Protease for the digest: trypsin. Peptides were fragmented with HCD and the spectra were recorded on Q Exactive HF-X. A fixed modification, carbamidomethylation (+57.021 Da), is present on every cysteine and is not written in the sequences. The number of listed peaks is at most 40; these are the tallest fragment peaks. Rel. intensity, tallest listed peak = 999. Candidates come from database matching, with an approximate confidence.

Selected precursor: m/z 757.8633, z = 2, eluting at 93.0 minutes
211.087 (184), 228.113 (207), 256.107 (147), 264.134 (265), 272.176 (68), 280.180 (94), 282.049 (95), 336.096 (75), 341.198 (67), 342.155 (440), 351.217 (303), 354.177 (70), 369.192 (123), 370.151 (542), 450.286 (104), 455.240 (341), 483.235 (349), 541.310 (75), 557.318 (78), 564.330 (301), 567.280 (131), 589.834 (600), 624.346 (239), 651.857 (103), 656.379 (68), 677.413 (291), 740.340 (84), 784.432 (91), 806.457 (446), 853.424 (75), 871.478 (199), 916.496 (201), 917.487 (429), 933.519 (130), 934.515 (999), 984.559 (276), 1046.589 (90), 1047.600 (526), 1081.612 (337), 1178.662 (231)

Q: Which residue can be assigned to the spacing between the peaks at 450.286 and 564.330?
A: The difference is 114.044, which corresponds to asparagine (N), residue mass 114.043.

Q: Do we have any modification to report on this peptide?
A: Yes. On the peptide: phosphorylation on S3 and a SILAC label on K13.

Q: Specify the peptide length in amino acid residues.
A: It has 13 residues.

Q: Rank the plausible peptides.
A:
1) GGS[+79.9663]WIQEINVAEK[+4.0251] (prob. 99%)

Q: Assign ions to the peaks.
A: 280.180 [y2]; 282.049 [b3]; 351.217 [y3]; 370.151 [b4-H3PO4]; 450.286 [y4]; 483.235 [b5-H3PO4]; 564.330 [y5]; 651.857 [y11-H3PO4++]; 677.413 [y6]; 740.340 [b7-H3PO4]; 806.457 [y7]; 853.424 [b8-H3PO4]; 916.496 [y8-H2O]; 917.487 [y8-NH3]; 934.515 [y8]; 1047.600 [y9]